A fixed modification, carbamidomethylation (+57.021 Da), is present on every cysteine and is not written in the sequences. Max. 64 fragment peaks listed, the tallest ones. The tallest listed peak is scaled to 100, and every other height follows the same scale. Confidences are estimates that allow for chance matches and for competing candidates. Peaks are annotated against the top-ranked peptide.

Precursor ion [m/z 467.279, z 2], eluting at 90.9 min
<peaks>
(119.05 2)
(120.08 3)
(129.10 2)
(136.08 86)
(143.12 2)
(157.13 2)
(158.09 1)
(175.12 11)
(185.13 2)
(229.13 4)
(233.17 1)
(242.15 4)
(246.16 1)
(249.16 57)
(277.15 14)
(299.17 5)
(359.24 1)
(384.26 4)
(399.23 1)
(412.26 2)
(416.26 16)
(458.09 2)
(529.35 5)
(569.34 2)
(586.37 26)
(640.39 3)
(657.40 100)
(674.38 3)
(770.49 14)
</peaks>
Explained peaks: 175.12 y1 +R | 246.16 y2 +A | 359.24 y3 +I | 416.26 y4 +G | 529.35 y5 +L | 586.37 y6 +G | 657.40 y7 +A | 770.49 y8 +L | 277.15 b2 +YL | 158.09 y1-NH3 | 229.13 y2-NH3 | 399.23 y4-NH3 | 569.34 y6-NH3 | 249.16 a2 | 157.13 int. LA-CO | 185.13 int. LA | 242.15 int. LAG | 299.17 int. AGLG | 136.08 imm(Y)
Sequence: YLAGLGIAR
Confidence in the match: 99%
Modified residues: none; Intensity explained: 94%; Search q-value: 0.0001; Measured neutral mass: 932.543 Da

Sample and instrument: Cleavage enzyme: trypsin. Mass spectrometer used: Q Exactive.